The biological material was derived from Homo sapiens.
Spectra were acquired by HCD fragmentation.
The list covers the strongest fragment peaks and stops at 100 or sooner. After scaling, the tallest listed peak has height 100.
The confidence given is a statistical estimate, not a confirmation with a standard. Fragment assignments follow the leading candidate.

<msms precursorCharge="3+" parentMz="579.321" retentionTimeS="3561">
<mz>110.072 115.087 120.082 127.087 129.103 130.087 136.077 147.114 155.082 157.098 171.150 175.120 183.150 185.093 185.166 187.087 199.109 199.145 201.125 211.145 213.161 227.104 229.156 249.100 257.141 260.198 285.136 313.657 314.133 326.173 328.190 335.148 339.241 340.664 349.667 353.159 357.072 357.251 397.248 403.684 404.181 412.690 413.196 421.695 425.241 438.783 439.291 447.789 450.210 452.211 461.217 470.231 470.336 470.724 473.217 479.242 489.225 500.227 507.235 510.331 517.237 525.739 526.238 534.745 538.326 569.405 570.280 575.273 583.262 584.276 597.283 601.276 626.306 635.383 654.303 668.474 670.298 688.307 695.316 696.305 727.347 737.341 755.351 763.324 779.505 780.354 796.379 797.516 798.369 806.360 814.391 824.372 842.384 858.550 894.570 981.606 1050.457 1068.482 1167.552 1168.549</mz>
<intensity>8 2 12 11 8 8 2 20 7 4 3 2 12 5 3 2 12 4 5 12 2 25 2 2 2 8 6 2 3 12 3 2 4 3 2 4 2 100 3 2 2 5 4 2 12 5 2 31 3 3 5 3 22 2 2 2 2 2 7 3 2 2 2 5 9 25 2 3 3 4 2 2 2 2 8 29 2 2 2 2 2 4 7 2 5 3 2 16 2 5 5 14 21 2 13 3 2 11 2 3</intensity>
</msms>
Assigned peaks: 110.07 (imm. H) | 120.08 (imm. F) | 127.09 (a2) | 129.10 (y1-18) | 130.09 (y1-17) | 147.11 (y1) | 155.08 (b2) | 157.10 (internal PS-28) | 171.15 (internal VV-28) | 183.15 (internal IP-28) | 185.09 (internal PS) | 185.17 (internal VI-28) | 199.11 (internal PE-28) | 199.15 (internal VV) | 211.15 (internal IP) | 213.16 (internal VI) | 227.10 (internal PE) | 257.14 (internal HF-28) | 260.20 (y2) | 285.14 (internal HF) | 326.17 (internal PEV) | 328.19 (internal EVV) | 335.15 (internal SQH-18) | 339.24 (y3-18) | 353.16 (internal SQH) | 357.25 (y3) | 412.69 (b8-18(2+)) | 413.20 (internal QHF) | 421.70 (b8(2+)) | 425.24 (internal PEVV) | 438.78 (y8-18(2+)) | 447.79 (y8(2+)) | 450.21 (internal PSQH) | 461.22 (b9-18(2+)) | 470.34 (y4) | 473.22 (internal HFTS) | 479.24 (a5) | 489.23 (b5-18) | 500.23 (internal SQHF) | 507.24 (b5) | 525.74 (b10-18(2+)) | 526.24 (b10-18(2+) 13C) | 534.75 (b10(2+)) | 538.33 (internal PEVVI) | 569.41 (y5) | 575.27 (b11-18(2+)) | 584.28 (b11(2+)) | 597.28 (internal PSQHF) | 626.31 (a6) | 635.38 (internal PEVVIP) | 654.30 (b6) | 668.47 (y6) | 737.34 (b7-18) | 755.35 (b7) | 779.51 (y7-18) | 797.52 (y7) | 814.39 (a8) | 824.37 (b8-18) | 842.38 (b8) | 894.57 (y8) | 981.61 (y9) | 1068.48 (b10) | 1167.55 (b11) | 1168.55 (b11 13C)
Candidates, best first: {"GPSQHFTSPEVVIPLK": 0.99}
Mods: none | Bonds covered: 12 of 15 | Protein match: Disintegrin and metalloproteinase domain-containing protein 21 (ADAM21, Q9UKJ8) | Species: Homo sapiens | Neutral mass: 1734.941 Da | Order not shown by the fragments: G1-P2, S3-H5